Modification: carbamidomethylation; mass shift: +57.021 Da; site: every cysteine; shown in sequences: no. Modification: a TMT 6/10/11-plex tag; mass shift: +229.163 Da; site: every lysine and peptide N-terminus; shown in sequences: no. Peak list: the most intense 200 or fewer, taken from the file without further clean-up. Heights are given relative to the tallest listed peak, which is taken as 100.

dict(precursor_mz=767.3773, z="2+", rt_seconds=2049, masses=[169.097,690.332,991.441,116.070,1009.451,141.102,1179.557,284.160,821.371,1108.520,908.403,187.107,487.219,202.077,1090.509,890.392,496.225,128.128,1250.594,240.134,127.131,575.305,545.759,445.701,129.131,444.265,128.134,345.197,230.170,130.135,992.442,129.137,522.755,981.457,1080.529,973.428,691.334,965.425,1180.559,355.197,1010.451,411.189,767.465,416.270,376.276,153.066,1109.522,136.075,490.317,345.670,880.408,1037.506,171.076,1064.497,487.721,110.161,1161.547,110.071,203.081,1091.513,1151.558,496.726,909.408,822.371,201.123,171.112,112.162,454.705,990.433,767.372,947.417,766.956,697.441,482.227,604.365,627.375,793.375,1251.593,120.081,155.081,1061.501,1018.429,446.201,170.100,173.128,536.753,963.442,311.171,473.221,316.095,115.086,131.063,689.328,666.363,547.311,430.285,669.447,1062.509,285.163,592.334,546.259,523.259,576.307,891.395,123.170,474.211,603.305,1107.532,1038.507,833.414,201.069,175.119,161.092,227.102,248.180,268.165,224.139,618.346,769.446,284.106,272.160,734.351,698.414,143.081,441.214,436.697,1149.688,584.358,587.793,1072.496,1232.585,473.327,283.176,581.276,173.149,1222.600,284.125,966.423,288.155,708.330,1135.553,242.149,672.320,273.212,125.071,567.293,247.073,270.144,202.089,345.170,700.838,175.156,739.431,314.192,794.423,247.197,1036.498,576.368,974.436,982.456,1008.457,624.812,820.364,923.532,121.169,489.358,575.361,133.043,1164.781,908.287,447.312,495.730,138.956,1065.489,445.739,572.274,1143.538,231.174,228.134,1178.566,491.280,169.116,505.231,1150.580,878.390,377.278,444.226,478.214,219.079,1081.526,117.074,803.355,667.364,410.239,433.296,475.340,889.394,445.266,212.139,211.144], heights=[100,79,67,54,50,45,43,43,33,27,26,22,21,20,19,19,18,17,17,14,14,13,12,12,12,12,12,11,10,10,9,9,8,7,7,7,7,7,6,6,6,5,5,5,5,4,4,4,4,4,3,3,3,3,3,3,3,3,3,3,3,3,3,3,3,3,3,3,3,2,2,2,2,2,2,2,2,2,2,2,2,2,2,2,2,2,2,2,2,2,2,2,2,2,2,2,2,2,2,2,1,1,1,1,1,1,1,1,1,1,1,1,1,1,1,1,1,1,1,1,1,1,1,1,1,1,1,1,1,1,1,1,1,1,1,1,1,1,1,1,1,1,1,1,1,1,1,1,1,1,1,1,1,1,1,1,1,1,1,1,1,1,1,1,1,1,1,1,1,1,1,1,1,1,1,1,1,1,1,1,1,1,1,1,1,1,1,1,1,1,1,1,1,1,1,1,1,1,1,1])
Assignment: DVMDMSTVAAPAP
Est. probability: 0.99
Competing matches: nothing close
Modifications: only the fixed ones
Elemental formula: C62[13C]4H109N14[15N]O22S2
Calculated mass: 1532.7418 Da
Error: -1.1 ppm
Share of listed intensity explained: 70%
Cleavages seen: 12 of 12
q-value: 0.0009
Measured neutral mass: 1532.740 Da
Peptide ends: one end was not made by the enzyme
Order not fixed by the main ion series: none
Interpreted peaks:
* 169.097 = y2-H2O
* 690.332 = b4
* 991.441 = b7-H2O
* 116.070 = y1
* 1009.451 = b7
* 1179.557 = b9
* 284.160 = y3
* 821.371 = b5
* 1108.520 = b8
* 908.403 = b6
* 187.107 = y2
* 890.392 = b6-H2O
* 128.128 = tag reporter
* 1250.594 = b10
* 240.134 = int. AAP
* 127.131 = tag reporter
* 575.305 = b3
* 129.131 = tag reporter
* 444.265 = b2
* 128.134 = tag reporter
* 345.197 = b1
* 230.170 = whole tag
* 130.135 = tag reporter
* 992.442 = b7-H2O M+1
* 129.137 = tag reporter
* 981.457 = a7
* 1080.529 = a8
* 691.334 = b4 M+1
* 1180.559 = b9 M+1
* 355.197 = y4
* 1010.451 = b7 M+1
* 416.270 = a2
* 1109.522 = b8 M+1
* 880.408 = a6
* 1161.547 = b9-H2O
* 1151.558 = a9
* 909.408 = b6 M+1
* 822.371 = b5 M+1
* 201.123 = int. TV
* 171.112 = int. VA
* 767.372 = p²⁺
* 793.375 = a5
* 1251.593 = b10 M+1
* 170.100 = y2-H2O M+1
* 173.128 = int. TV-CO
* 311.171 = int. AAPA
* 115.086 = int. AA-CO
* 547.311 = a3
* 285.163 = y3 M+1
* 576.307 = b3 M+1
* 891.395 = b6-H2O M+1
* 201.069 = int. MS-H2O
* 272.160 = int. TVA
* 143.081 = int. AA
* 1232.585 = b10-H2O
* 1222.600 = a10
* 288.155 = int. STV
* 242.149 = int. VAA
* 672.320 = b4-H2O
* 247.073 = int. MD
* 270.144 = int. STV-H2O
* 982.456 = a7 M+1
* 231.174 = whole tag M+1
* 219.079 = int. MS
* 1081.526 = a8 M+1
* 117.074 = y1 M+1
* 803.355 = b5-H2O
* 445.266 = b2 M+1

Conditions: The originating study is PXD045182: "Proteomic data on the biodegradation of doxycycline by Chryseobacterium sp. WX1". The sample comes from Chryseobacterium sp. P567. Conditions of this sample: strain: WX1; material: cells; time: 24 h; medium: doxycycline degradation medium. Proteins were proteolysed with trypsin. Which instrument and fragmentation? Orbitrap Exploris 480 and HCD.